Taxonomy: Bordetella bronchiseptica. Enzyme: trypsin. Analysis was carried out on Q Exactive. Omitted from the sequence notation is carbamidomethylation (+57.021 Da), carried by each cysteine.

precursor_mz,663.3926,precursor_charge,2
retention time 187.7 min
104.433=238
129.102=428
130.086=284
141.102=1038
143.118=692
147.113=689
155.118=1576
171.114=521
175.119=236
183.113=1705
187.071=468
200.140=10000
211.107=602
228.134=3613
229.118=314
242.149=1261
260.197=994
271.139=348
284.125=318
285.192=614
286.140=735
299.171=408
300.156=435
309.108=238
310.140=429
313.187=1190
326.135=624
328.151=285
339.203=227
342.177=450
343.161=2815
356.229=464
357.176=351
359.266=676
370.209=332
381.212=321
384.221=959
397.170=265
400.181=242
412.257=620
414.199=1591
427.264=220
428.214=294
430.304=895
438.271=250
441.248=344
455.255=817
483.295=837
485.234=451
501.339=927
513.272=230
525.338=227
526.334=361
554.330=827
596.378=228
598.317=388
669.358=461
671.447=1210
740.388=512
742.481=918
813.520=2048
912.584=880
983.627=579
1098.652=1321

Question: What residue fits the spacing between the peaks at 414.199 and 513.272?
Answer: A gap of 99.073 fits valine (V), residue mass 99.068.

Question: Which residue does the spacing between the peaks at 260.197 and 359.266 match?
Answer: The distance between the peaks is 99.069, which fits the residue mass of valine (V), 99.068.

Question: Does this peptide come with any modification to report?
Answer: No.

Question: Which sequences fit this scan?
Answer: NIDAVAAGIAAVLK
Confidence in the match: firm

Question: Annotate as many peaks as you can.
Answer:
* 200.140 = a(2)
* 228.134 = b(2)
* 343.161 = b(3)
* 813.520 = y(9)
* 414.199 = b(4)
* 1098.652 = y(12)
* 242.149 = int(AVA)
* 671.447 = y(7)
* 313.187 = int(AVAA)
* 260.197 = y(2)
* 501.339 = y(5)
* 742.481 = y(8)
* 430.304 = y(4)
* 912.584 = y(10)
* 286.140 = int(DAV)
* 143.118 = int(AV-CO)
* 147.113 = y(1)
* 359.266 = y(3)
* 326.135 = b(3)-NH3
* 211.107 = b(2)-NH3
* 983.627 = y(11)
* 171.114 = int(AV)
* 187.071 = int(DA)
* 300.156 = int(IDA)
* 129.102 = y(1)-H2O
* 299.171 = int(VAAG)
* 357.176 = int(DAVA)
* 229.118 = int(ID)
* 130.086 = y(1)-NH3
* 397.170 = b(4)-NH3
* 513.272 = b(5)